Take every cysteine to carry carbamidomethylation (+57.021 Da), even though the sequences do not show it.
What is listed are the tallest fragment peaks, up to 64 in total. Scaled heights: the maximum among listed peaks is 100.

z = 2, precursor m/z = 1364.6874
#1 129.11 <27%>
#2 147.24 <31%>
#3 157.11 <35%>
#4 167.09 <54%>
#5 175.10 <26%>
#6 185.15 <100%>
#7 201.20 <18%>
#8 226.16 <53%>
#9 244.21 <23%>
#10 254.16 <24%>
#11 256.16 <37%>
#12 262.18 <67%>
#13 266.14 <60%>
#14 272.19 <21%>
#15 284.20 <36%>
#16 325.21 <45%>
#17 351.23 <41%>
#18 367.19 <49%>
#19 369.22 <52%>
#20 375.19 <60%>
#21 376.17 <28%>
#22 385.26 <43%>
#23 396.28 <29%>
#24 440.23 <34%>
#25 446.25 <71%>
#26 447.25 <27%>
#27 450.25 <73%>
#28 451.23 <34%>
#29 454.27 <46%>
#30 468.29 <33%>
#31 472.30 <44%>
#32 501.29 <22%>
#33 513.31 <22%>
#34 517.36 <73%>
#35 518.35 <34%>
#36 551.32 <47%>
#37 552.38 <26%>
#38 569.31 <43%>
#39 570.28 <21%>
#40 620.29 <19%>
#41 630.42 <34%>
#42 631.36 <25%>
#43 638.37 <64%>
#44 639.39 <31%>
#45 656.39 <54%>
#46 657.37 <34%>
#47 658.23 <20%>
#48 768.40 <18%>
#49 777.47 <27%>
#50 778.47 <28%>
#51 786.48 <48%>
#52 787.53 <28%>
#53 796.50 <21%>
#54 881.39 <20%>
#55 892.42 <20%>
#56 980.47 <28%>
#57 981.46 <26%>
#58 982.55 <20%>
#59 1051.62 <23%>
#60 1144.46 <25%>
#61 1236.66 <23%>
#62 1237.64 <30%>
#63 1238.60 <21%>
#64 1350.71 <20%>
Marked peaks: 147.24 is y(1) | 262.18 is y(2) | 375.19 is y(3) | 446.25 is y(4) | 517.36 is y(5) | 630.42 is y(6) | 777.47 is y(7) | 892.42 is y(8) | 1236.66 is y(12) | 185.15 is b(2) | 369.22 is b(4) | 468.29 is b(5) | 569.31 is b(6) | 656.39 is b(7) | 881.39 is b(9) | 980.47 is b(10) | 1051.62 is b(11) | 129.11 is y(1)-H2O | 244.21 is y(2)-H2O | 167.09 is b(2)-H2O | 351.23 is b(4)-H2O | 450.25 is b(5)-H2O | 551.32 is b(6)-H2O | 638.37 is b(7)-H2O | 157.11 is a(2) | 254.16 is a(3) | 447.25 is y(4) isotope | 518.35 is y(5) isotope | 570.28 is b(6) isotope | 639.39 is b(7)-H2O isotope
Ranked matches:
1. PSPSVTSPQVAVNDIGSAEDFLAAIDK (prob. 99%)
Formula: C119H190N30O43
Monoisotopic mass: 2727.3603 Da
Precursor mass error: -0.0 ppm
Bonds covered: 17 of 26
Organism: Mycolicibacterium smegmatis
Measured neutral mass: 2727.360 Da

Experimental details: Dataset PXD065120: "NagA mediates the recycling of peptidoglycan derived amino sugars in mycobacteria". Biological source: Mycolicibacterium smegmatis. Sample details: material: whole cells; medium: Middlebrook 7H9; time: mid-exponential phase (OD600 0.8); genotype: wild type. The protease used was trypsin. Measured on Orbitrap Fusion. MS2 resolution: low (0.5 m/z tolerance).